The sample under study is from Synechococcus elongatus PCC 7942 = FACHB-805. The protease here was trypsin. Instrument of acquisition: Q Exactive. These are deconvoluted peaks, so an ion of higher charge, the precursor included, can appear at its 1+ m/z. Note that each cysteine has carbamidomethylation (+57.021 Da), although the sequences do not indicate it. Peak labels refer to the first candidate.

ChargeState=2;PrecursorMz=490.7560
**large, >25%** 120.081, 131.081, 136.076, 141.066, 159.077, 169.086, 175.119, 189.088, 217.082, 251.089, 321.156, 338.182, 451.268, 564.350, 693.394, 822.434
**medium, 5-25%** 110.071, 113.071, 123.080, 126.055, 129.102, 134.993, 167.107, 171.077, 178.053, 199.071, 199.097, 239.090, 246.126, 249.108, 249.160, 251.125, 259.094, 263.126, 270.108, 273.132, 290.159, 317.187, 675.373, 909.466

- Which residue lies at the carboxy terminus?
  R (arginine).

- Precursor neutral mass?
  It comes to 979.497 Da, via (m/z − 1.00728) × 2.

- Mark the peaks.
  y1	175.119
y2	338.182
y3	451.268
y4	564.350
y5	693.394
y6	822.434
y7	909.466
b2	159.077
y2-NH3	321.156
b2-H2O	141.066
b3-H2O	270.108
a2	131.081
internal SE-CO	189.088
internal SE-H2O	199.071
internal SE	217.082
internal EE	259.094
Imm-Y	136.076

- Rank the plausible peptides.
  {"ASEELIYR": "confident"}

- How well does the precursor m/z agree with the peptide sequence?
  With a calculated m/z of 490.7560, the error comes to 0.0 ppm.

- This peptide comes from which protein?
  HAD-superfamily subfamily IA (Synpcc7942_2346, Q31KP3), residues 61 to 68 (shared; other genes: 2).

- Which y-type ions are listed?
  y1, y2, y3, y4, y5, y6 and y7.

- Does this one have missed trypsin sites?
  Count: 0.